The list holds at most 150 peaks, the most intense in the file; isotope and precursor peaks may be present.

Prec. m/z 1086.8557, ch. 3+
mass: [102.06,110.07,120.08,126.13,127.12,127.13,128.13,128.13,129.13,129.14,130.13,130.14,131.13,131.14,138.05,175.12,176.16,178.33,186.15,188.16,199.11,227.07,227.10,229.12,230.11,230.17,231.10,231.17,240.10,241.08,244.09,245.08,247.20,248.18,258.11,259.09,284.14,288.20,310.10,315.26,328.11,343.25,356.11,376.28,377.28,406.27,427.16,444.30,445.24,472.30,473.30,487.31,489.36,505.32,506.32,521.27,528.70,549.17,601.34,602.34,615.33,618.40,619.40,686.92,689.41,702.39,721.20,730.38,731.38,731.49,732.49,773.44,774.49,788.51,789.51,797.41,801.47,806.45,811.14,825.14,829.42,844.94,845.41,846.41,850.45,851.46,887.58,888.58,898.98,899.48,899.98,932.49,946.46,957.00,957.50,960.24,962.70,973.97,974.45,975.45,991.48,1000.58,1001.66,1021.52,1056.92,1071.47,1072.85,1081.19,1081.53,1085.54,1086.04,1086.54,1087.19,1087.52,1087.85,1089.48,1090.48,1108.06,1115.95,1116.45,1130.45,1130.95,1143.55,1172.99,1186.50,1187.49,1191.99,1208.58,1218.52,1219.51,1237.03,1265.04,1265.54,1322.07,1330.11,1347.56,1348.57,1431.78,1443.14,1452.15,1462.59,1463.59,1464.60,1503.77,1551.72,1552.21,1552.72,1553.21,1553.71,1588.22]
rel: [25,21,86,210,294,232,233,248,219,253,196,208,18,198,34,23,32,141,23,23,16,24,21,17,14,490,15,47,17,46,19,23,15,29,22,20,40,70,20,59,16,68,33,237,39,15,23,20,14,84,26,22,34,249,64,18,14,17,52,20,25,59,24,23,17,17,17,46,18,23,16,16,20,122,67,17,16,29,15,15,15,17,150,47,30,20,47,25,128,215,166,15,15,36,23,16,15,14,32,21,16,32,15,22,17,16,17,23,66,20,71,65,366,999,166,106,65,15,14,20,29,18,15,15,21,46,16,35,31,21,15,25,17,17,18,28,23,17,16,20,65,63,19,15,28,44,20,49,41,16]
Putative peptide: (tmt)-LEEEDEDEEDGERGC(mmts)TFLVGLIQ(deam)K(tmt), probability 99%
Elemental formula: C132[13C]8H222N30[15N]2O52S2
Calculated mass: 3257.5361 Da
Share of listed intensity explained: 61%
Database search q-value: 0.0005
Neutral mass: 3257.545 Da
Interpreted peaks: imm. E at 102.06, imm. F at 120.08, reporter at 126.13, reporter at 127.12, reporter at 127.13, reporter at 128.13, reporter at 128.13, reporter at 129.13, reporter at 129.14, reporter at 130.13, reporter at 130.14, reporter at 131.13, reporter at 131.14, int(ED-H2O) at 227.07, cleaved tag at 230.17, int(EE-CO) at 231.10, cleaved tag M+1 at 231.17, int(EE-H2O) at 241.08, int(ED) at 245.08, int(EE) at 259.09, a1 at 315.26, b1 at 343.25, y1 at 376.28, y1 M+1 at 377.28, a2 at 444.30, b2 at 472.30, b2 M+1 at 473.30, y2-H2O at 487.31, y2 at 505.32, y2 M+1 at 506.32, b3 at 601.34, b3 M+1 at 602.34, y3 at 618.40, y3 M+1 at 619.40, a4 at 702.39, b4 at 730.38, b4 M+1 at 731.38, y4 at 731.49, y4 M+1 at 732.49, y5 at 788.51, y5 M+1 at 789.51, b5 at 845.41, b5 M+1 at 846.41, y6 at 887.58, y6 M+1 at 888.58, y14(2+) at 898.98, y14(2+) M+1 at 899.48, y14(2+) M+2 at 899.98, a6 at 946.46, b6 at 974.45, b6 M+1 at 975.45, b7-H2O at 1071.47, b7 at 1089.48, b7 M+1 at 1090.48, b18(2+) at 1186.50, b8 at 1218.52, b8 M+1 at 1219.51, b9 at 1347.56, b9 M+1 at 1348.57, b10 at 1462.59, b10 M+1 at 1463.59, b10 M+2 at 1464.60

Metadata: The biological source of the sample is Mus musculus. Sample conditions: strain: C57BL/6J; material: quadriceps muscle; extract: TiO2 phosphopeptide enrichment (acetyl-lysine flow-through); sex: male; mixed groups: young, aged, aged + Corylin, pooled reference. The proteins underwent trypsin digestion. Mass spectrometer: Orbitrap Fusion Lumos.